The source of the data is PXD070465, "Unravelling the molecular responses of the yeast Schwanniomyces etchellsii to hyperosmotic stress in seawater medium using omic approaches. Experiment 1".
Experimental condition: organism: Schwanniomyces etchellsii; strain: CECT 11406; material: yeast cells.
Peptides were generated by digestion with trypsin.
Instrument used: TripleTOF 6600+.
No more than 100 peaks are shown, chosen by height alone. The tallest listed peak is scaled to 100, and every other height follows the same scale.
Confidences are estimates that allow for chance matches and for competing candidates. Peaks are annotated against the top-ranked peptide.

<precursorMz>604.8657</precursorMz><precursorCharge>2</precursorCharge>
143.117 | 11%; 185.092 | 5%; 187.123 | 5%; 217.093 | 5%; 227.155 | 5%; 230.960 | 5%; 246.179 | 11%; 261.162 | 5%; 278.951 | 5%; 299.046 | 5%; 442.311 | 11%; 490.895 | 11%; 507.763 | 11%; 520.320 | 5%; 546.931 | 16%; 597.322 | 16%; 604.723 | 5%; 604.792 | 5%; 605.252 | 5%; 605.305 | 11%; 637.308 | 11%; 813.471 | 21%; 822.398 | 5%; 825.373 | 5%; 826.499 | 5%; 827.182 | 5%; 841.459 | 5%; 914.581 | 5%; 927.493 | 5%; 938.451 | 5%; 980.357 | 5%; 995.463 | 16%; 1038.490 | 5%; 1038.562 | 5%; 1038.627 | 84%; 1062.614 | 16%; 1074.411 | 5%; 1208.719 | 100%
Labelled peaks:
* 246.179 = y2
* 442.311 = y4
* 813.471 = y7
* 1038.627 = y9
* 1062.614 = b10
* 637.308 = b6-17
* 143.117 = a2
* 1208.719 = precursor
* 597.322 = PKEEI internal
Candidate sequences: {"AVPKEEIPVVK": "95%"}
Calculated mass: 1207.7176 Da
Precursor error: -0.6 ppm
Intensity explained: 61%
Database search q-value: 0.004
Measured neutral mass: 1207.717 Da
Order not shown by the fragments: A1-V2, P3-K4, E5-I7, P8-V9